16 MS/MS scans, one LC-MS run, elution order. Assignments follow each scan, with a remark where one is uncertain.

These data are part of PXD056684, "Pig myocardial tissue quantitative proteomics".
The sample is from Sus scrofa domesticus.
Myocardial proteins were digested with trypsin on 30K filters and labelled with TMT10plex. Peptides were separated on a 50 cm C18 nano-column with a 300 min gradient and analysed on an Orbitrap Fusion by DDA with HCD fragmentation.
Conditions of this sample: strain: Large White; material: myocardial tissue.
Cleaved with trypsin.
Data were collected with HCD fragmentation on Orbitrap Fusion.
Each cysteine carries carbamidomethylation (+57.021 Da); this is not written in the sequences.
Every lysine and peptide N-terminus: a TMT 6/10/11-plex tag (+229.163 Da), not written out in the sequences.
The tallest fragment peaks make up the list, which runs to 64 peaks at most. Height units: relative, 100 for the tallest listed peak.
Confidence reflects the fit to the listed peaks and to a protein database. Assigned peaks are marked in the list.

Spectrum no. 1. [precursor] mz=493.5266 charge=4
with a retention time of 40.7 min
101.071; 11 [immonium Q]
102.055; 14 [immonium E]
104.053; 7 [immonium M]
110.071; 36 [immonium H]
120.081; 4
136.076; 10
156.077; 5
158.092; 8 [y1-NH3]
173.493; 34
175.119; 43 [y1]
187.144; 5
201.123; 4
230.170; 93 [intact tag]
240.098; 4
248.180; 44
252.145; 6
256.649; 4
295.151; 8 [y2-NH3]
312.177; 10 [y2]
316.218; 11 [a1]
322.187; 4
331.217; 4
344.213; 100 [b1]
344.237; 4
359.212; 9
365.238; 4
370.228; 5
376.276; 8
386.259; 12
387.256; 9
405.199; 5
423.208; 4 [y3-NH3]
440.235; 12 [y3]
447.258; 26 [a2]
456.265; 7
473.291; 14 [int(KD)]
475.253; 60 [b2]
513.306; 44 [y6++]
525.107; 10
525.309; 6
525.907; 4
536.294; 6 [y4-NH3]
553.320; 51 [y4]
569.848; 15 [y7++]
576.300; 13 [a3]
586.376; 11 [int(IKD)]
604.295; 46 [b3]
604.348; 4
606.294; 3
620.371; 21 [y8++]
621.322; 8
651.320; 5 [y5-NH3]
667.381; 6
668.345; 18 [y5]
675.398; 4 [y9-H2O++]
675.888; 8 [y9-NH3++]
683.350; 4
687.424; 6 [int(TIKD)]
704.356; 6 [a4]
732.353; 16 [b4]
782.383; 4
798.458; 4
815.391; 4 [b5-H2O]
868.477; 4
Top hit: NMEQTIKDLQHR (very high, 99%)
Modified residues: only the fixed ones; Formula: C78[13C]8H145N23[15N]2O25S; Intensity explained: 75%; Backbone bonds with an ion: 11 of 11

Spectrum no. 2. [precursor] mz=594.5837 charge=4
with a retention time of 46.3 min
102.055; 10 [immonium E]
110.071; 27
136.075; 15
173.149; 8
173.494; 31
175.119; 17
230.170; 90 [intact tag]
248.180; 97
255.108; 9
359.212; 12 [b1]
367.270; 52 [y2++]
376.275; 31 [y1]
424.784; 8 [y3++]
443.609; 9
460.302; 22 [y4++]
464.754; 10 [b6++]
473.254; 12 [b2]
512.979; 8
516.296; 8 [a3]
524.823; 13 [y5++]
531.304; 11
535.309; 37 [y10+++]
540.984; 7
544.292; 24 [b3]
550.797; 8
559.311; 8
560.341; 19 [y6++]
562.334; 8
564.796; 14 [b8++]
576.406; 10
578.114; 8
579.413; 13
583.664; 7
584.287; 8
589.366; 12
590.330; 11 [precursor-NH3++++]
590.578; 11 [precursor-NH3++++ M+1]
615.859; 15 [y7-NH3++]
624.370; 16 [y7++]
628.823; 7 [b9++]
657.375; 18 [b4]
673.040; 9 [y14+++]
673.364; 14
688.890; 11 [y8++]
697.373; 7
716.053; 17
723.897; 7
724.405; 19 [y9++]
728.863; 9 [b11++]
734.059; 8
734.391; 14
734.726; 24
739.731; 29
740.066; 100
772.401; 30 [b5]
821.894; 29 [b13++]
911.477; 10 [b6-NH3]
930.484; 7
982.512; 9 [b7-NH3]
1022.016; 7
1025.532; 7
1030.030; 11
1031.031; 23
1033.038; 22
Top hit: ENALDRAEQAEADKK (low, 50%); ENAIDRAEQAEADKK (low, 50%)

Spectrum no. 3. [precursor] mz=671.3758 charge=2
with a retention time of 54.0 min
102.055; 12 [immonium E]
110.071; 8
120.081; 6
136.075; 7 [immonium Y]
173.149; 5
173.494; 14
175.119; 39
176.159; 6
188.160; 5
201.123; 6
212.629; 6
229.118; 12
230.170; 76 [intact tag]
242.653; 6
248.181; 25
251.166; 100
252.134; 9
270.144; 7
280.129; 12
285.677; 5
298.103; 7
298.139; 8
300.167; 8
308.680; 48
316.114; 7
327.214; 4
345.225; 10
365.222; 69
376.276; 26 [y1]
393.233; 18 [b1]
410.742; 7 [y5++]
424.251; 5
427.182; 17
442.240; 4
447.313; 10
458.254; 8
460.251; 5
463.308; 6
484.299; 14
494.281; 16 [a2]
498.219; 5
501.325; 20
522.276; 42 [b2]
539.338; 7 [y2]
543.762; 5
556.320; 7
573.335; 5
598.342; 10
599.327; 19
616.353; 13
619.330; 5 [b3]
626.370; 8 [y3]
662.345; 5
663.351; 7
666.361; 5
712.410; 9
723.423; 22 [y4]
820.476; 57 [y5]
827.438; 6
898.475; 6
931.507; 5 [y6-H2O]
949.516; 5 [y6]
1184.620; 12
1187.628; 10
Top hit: YEPPSYK (very high, 99%)
Modified residues: only the fixed ones; Formula: C58[13C]8H98N10[15N]2O17; Intensity explained: 33%; Backbone bonds with an ion: 6 of 6

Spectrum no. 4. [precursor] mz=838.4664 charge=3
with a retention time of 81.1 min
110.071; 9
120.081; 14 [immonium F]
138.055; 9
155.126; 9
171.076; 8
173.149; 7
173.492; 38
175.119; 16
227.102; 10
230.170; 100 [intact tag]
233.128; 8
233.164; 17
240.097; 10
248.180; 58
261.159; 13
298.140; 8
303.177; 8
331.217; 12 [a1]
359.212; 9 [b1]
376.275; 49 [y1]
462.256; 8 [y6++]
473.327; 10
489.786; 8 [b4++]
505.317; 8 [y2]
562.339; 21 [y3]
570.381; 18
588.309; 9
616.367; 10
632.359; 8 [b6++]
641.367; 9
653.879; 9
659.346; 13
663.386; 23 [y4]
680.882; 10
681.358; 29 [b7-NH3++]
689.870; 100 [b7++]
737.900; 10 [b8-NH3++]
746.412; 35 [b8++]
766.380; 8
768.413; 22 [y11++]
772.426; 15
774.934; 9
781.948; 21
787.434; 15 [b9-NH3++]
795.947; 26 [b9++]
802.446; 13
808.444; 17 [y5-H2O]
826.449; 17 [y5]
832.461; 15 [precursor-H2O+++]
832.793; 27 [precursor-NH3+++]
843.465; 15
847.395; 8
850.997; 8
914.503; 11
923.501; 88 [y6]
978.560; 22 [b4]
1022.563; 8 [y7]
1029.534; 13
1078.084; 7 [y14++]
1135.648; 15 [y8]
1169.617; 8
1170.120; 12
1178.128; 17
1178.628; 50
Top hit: EFKDREDLVPYTGEK (very high, 99%)
Modified residues: only the fixed ones; Formula: C105[13C]12H184N23[15N]3O34; Intensity explained: 58%; Backbone bonds with an ion: 11 of 14

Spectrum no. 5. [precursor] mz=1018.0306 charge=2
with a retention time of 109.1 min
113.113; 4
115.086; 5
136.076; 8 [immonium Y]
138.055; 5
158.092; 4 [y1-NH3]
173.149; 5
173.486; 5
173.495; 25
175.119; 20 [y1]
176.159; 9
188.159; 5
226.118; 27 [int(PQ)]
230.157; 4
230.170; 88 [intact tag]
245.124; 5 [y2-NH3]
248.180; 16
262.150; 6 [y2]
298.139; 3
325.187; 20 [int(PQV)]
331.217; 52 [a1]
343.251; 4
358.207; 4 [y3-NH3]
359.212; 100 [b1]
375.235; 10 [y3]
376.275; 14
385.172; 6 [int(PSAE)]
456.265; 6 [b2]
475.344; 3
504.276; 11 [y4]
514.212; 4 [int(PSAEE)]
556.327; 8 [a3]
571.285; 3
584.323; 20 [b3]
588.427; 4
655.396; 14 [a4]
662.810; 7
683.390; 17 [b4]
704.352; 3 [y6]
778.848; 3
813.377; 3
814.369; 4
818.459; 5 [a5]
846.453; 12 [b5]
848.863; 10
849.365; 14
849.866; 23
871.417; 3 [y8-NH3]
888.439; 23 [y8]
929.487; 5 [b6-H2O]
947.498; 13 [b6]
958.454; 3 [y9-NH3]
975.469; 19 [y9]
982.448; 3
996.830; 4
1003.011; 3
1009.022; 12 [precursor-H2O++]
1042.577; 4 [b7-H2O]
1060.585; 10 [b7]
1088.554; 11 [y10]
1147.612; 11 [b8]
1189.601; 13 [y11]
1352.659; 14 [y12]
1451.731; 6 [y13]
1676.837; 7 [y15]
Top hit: EPQVYTLSPSAEELSR (very high, 99%)
Modified residues: only the fixed ones; Formula: C86[13C]4H144N21[15N]O31; Intensity explained: 76%; Backbone bonds with an ion: 13 of 15

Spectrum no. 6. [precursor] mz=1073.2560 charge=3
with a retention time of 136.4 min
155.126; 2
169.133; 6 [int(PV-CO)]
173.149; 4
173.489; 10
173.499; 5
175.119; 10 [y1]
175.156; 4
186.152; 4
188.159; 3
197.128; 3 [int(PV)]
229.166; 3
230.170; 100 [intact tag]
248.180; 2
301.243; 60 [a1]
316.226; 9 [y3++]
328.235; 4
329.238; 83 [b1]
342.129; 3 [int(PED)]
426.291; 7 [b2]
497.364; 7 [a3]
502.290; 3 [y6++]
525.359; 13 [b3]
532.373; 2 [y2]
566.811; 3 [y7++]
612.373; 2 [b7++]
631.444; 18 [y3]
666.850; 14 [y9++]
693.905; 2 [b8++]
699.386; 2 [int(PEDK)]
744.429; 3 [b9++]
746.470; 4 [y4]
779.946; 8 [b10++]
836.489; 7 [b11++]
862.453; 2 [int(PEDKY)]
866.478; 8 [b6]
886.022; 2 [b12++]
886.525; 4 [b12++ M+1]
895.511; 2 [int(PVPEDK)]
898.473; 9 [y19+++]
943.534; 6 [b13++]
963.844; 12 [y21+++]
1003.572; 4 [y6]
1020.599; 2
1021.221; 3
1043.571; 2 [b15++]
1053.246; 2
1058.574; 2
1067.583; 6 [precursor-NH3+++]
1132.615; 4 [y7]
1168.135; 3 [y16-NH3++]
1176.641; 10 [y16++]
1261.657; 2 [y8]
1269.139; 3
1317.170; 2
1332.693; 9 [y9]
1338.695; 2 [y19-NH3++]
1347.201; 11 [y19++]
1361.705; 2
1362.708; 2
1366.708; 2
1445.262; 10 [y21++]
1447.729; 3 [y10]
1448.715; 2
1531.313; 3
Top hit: VPVPEDKYTALVDAEEQEDVKR (very high, 99%)
Modified residues: only the fixed ones; Formula: C134[13C]12H236N31[15N]3O46; Intensity explained: 88%; Backbone bonds with an ion: 18 of 21

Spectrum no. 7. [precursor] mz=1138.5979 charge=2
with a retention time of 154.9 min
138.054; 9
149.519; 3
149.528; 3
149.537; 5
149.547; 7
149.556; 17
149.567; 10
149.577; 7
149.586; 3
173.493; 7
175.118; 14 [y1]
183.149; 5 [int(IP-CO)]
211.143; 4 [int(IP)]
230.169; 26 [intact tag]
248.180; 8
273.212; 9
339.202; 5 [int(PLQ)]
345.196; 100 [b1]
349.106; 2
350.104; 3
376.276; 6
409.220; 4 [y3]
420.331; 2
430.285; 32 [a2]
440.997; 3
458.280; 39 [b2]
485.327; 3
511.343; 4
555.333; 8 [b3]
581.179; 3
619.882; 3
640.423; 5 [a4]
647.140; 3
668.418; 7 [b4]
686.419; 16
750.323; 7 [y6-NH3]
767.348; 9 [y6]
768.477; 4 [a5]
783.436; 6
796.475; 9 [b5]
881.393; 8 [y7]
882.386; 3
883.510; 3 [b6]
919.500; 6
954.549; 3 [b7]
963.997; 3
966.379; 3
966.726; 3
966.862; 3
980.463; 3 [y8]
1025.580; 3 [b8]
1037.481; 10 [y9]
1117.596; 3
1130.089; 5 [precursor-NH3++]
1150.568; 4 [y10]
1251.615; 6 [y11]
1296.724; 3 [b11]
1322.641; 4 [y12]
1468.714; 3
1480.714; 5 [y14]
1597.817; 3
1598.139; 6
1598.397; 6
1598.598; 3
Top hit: DIPLQSAATLGVNPCTAYR (very high, 99%)
Modified residues: only the fixed ones; Formula: C96[13C]4H163N26[15N]O31S; Intensity explained: 64%; Backbone bonds with an ion: 15 of 18

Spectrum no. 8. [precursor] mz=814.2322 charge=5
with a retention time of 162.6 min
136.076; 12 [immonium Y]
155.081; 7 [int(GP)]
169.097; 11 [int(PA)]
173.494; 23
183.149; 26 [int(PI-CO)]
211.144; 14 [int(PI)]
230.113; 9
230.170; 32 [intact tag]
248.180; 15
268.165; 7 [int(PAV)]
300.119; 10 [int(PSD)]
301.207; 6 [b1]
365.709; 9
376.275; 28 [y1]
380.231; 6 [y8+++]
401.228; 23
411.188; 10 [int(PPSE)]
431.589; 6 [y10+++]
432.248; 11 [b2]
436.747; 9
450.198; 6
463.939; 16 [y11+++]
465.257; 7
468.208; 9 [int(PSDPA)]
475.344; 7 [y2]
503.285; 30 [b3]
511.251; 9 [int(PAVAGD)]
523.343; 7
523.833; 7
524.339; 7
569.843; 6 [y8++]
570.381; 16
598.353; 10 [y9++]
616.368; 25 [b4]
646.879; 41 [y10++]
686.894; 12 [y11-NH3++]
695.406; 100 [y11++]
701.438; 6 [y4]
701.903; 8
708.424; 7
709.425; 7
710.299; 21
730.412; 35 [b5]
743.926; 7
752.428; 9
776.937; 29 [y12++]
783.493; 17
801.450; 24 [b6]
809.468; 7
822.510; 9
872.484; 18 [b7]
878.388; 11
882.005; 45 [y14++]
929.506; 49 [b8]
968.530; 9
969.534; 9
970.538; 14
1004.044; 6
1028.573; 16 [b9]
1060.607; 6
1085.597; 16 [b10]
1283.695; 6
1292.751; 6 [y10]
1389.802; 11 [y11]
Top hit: AMAINAAGVGPPSEPSDPAVAGDPIYPPGPPSRPEVK (very high, 99%)
Modified residues: only the fixed ones; Formula: C176[13C]8H290N44[15N]2O55S; Intensity explained: 71%; Backbone bonds with an ion: 19 of 36

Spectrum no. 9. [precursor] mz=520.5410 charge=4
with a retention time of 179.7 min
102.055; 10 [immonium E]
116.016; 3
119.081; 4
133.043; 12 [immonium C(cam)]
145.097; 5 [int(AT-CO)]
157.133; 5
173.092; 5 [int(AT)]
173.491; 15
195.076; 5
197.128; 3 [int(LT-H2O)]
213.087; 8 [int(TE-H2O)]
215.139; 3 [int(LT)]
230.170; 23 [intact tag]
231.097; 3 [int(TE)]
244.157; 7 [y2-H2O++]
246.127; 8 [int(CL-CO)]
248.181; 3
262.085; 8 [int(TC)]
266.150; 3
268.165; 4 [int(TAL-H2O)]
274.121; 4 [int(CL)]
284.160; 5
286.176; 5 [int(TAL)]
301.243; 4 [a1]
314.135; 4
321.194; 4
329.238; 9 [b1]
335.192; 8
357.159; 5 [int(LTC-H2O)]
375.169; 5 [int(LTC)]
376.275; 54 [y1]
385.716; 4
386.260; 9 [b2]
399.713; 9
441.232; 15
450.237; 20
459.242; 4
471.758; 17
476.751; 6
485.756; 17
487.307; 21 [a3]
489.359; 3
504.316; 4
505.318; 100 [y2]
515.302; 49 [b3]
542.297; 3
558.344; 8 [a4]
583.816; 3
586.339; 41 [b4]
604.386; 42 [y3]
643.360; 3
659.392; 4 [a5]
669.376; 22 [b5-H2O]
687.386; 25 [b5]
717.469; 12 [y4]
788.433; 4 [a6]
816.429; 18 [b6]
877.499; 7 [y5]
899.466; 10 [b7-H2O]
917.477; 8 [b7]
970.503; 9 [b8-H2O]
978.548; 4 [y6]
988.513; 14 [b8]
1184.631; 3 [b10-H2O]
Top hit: VGEATETALTCLVEK (very high, 99%)
Modified residues: only the fixed ones; Formula: C84[13C]8H157N19[15N]2O30S; Intensity explained: 78%; Backbone bonds with an ion: 14 of 14

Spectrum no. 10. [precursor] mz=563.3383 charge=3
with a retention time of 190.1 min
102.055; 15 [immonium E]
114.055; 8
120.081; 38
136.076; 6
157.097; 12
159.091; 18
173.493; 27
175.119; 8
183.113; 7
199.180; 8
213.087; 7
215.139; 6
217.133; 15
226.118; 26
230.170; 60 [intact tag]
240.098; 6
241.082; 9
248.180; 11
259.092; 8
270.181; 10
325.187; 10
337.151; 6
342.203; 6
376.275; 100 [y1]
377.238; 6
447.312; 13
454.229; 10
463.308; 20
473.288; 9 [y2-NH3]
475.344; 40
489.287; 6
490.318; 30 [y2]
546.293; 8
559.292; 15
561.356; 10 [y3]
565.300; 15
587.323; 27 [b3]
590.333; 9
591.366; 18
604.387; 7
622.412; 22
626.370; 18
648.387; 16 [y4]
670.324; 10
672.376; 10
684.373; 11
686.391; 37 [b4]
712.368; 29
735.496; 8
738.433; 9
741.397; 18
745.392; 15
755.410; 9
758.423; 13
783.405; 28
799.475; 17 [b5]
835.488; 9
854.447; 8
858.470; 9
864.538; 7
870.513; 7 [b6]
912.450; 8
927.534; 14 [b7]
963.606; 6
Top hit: IEDVIAGLSANK (very high, 99%)
Modified residues: only the fixed ones; Formula: C69[13C]8H132N16[15N]2O23; Intensity explained: 34%; Backbone bonds with an ion: 9 of 11

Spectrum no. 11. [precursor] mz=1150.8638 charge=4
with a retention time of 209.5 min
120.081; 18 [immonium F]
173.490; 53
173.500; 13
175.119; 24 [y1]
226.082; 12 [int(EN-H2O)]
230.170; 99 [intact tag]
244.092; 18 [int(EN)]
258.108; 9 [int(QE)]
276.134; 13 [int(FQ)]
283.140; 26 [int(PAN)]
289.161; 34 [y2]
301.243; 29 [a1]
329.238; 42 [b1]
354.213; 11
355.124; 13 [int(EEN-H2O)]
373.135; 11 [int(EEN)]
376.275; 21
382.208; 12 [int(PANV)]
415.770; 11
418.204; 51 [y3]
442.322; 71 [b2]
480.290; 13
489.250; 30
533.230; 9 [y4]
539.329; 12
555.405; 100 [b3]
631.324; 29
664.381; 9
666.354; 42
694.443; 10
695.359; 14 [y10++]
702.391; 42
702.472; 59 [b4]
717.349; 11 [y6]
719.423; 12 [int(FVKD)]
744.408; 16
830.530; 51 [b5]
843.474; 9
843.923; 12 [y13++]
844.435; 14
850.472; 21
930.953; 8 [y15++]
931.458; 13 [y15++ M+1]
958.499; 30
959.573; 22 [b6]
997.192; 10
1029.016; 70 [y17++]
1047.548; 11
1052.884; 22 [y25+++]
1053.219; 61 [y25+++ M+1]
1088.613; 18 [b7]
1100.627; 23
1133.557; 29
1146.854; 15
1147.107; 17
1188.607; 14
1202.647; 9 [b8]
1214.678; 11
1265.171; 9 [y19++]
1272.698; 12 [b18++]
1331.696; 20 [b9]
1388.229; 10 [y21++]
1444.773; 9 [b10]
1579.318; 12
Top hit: VLIFQEENEIPANVFVKDPVSSPAEGKEELADENR (very high, 99%)
Modified residues: only the fixed ones; Formula: C196[13C]12H330N47[15N]3O66; Intensity explained: 66%; Backbone bonds with an ion: 21 of 34

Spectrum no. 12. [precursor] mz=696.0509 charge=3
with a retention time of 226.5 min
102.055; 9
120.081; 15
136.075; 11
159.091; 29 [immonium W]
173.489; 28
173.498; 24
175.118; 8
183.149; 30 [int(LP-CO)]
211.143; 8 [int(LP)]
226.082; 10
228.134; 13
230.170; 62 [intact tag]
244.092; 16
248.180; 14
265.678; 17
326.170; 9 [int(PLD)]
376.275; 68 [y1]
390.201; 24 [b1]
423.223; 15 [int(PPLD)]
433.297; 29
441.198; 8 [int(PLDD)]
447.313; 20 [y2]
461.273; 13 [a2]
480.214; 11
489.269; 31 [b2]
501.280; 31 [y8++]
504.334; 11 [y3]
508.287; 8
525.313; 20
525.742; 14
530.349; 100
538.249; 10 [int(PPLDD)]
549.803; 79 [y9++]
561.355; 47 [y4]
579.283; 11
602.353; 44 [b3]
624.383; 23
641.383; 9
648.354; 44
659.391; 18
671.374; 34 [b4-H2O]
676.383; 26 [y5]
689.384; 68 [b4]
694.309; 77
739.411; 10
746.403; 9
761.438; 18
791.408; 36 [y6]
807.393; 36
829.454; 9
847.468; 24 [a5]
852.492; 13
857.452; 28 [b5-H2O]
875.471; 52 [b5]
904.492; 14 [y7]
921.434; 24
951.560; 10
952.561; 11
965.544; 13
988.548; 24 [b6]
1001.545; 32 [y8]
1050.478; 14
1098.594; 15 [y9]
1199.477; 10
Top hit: CVLSWLPPLDDGGAK (very high, 99%)
Modified residues: only the fixed ones; Formula: C89[13C]8H154N20[15N]2O26S; Intensity explained: 56%; Backbone bonds with an ion: 14 of 14

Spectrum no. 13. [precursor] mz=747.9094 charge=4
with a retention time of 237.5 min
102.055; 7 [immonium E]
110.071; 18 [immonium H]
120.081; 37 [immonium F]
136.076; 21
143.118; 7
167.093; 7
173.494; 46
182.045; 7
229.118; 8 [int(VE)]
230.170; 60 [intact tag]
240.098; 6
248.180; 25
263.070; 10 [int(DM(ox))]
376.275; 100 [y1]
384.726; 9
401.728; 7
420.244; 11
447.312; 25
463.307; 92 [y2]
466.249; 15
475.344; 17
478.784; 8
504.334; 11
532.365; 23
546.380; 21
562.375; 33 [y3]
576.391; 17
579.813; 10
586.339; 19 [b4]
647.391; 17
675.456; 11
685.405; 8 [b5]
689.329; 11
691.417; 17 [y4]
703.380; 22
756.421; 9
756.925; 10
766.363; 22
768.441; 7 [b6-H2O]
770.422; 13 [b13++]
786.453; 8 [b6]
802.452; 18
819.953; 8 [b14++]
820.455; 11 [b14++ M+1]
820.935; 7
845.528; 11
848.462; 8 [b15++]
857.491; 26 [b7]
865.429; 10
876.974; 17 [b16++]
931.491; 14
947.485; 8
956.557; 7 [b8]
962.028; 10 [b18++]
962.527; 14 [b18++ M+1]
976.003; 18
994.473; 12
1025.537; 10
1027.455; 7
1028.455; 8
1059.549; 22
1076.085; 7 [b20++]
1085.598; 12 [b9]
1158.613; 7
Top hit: LGADVTAVEFLGHVGGIGIDM(ox)EVSK (very high, 99%)
Modified residues: oxidation on M21; Formula: C127[13C]8H220N30[15N]2O41S; Intensity explained: 50%; Backbone bonds with an ion: 16 of 24

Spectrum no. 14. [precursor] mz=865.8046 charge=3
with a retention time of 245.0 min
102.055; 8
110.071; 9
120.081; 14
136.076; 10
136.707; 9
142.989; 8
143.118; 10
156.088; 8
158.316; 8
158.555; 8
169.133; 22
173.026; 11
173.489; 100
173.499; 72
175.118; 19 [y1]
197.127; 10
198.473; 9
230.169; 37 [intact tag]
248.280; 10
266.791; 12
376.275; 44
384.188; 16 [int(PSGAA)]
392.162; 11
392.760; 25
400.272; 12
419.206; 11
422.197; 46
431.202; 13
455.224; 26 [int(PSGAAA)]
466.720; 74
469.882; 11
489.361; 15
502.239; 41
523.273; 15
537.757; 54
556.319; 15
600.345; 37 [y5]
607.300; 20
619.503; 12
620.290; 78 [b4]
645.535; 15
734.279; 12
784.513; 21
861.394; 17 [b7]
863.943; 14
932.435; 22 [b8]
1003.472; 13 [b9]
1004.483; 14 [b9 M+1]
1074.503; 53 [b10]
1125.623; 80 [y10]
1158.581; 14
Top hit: DSGMPSGAAAIAVLPVTLDTPLNR (high, 90%)
Modified residues: only the fixed ones; Formula: C110[13C]4H192N29[15N]O36S; Intensity explained: 33%; Backbone bonds with an ion: 8 of 23

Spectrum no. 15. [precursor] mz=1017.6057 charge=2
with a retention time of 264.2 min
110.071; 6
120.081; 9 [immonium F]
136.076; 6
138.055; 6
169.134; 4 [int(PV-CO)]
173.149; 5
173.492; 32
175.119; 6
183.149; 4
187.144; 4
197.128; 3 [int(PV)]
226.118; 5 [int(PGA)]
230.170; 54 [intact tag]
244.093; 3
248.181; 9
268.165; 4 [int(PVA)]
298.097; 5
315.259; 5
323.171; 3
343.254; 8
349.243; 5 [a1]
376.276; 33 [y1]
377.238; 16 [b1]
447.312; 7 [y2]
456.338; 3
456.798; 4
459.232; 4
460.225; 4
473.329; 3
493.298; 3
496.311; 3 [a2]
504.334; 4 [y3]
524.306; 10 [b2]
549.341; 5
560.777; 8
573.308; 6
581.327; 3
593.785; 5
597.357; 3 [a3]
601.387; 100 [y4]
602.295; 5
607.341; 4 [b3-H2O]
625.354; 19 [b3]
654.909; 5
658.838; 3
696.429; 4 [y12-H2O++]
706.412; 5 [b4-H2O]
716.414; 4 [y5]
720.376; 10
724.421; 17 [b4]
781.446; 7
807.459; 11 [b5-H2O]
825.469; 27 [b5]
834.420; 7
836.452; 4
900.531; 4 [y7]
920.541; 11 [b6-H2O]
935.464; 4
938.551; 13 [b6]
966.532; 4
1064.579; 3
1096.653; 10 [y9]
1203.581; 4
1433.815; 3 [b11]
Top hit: FFTVTLPVALDPGAK (very high, 99%)
Modified residues: only the fixed ones; Formula: C92[13C]8H158N18[15N]2O24; Intensity explained: 66%; Backbone bonds with an ion: 12 of 14

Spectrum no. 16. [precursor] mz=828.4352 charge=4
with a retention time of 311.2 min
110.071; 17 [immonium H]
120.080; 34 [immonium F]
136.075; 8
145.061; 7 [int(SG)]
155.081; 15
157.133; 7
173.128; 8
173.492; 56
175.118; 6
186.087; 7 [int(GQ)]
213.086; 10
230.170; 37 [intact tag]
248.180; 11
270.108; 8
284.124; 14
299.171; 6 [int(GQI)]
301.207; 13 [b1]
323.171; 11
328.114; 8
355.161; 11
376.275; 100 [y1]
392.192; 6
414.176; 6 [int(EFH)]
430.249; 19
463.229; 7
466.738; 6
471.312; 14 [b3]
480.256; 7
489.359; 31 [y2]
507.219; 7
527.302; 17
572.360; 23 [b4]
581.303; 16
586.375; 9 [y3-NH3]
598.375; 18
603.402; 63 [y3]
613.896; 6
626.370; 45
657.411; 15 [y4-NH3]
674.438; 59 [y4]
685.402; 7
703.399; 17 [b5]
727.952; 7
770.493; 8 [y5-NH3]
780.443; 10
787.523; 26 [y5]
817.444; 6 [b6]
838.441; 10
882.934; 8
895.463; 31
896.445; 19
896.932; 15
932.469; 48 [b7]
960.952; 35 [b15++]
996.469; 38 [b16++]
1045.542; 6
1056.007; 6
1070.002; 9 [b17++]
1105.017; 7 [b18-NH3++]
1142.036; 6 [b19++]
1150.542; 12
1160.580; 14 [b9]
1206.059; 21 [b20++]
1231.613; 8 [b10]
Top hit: AGLTMNDIDAFEFHEAFSGQILANLK (very high, 99%)
Modified residues: only the fixed ones; Formula: C144[13C]8H234N34[15N]2O44S; Intensity explained: 60%; Backbone bonds with an ion: 18 of 25